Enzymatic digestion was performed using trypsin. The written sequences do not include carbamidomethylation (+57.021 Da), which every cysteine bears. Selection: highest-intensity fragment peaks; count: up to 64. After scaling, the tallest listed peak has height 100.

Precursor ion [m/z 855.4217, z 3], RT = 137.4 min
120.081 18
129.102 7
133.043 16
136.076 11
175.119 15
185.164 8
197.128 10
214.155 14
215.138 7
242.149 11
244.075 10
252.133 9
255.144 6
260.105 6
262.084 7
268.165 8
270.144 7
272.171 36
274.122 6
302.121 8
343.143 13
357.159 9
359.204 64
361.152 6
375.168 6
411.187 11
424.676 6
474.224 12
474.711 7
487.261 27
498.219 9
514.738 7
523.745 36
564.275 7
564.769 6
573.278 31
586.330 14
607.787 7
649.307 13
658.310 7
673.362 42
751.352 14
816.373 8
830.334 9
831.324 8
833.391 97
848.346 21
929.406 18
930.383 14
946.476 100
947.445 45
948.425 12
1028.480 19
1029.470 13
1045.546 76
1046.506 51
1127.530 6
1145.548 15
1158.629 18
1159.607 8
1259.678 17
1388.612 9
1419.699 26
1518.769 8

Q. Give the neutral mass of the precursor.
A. 2563.243 Da, calculated as (m/z − 1.00728) × 3.

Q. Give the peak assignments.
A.
- 946.476: y8
- 833.391: y7
- 1045.546: y9
- 359.204: y3
- 673.362: y6
- 272.171: y2
- 487.261: y4
- 1419.699: y12
- 848.346: b8
- 1028.480: b10-H2O
- 1158.629: y10
- 929.406: b9-H2O
- 1259.678: y11
- 133.043: Imm-C(cam)
- 1145.548: b11
- 175.119: y1
- 214.155: a2
- 930.383: b9-NH3
- 586.330: y5
- 343.143: VCT-H2O internal
- 242.149: b2
- 411.187: b4-NH3
- 244.075: CT-H2O internal
- 197.128: TL-H2O internal
- 1388.612: b13-H2O
- 498.219: b5-NH3
- 357.159: CTL-H2O internal
- 830.334: b8-H2O
- 1518.769: y13
- 831.324: b8-NH3
- 816.373: y7-NH3
- 215.138: TL internal
- 262.084: CT internal
- 260.105: VC internal
- 255.144: y2-NH3
- 375.168: CTL internal
- 274.122: LC internal
- 1127.530: b11-H2O
- 361.152: VCT internal

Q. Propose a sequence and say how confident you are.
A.
  QLADSSMDVVVCTLVLCSVQSPR 99%

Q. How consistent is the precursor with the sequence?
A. Error in ppm: -0.5 (calculated m/z 855.4221).

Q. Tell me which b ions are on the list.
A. b2, b8 and b11.

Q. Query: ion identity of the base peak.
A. The ion y8 accounts for m/z 946.476: the last 8 residues (LCSVQSPR), charge 1+.

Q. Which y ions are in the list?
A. y1, y2, y3, y4, y5, y6, y7, y8, y9, y10, y11, y12 and y13.